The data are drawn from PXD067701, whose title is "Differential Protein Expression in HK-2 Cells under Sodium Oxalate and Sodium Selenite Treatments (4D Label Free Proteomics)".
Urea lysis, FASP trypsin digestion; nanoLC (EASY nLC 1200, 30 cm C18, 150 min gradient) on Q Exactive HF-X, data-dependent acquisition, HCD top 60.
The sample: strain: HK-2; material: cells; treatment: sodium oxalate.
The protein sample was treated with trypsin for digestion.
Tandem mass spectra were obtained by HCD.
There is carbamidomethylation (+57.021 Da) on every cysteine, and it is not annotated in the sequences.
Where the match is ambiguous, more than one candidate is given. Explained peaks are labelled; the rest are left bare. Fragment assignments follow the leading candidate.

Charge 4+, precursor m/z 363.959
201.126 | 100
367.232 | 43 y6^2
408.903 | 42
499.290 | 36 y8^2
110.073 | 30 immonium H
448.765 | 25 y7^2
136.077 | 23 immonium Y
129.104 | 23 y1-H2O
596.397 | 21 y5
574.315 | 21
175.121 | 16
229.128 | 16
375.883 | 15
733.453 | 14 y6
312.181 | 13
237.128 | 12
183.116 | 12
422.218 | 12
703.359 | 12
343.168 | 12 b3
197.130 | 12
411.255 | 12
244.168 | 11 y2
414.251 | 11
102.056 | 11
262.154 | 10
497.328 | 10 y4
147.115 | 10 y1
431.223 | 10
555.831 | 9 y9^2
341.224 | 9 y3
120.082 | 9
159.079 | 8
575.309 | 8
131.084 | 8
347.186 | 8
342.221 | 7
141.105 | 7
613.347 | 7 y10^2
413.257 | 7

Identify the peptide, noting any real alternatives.
* INDLTYHVRPPK | 99%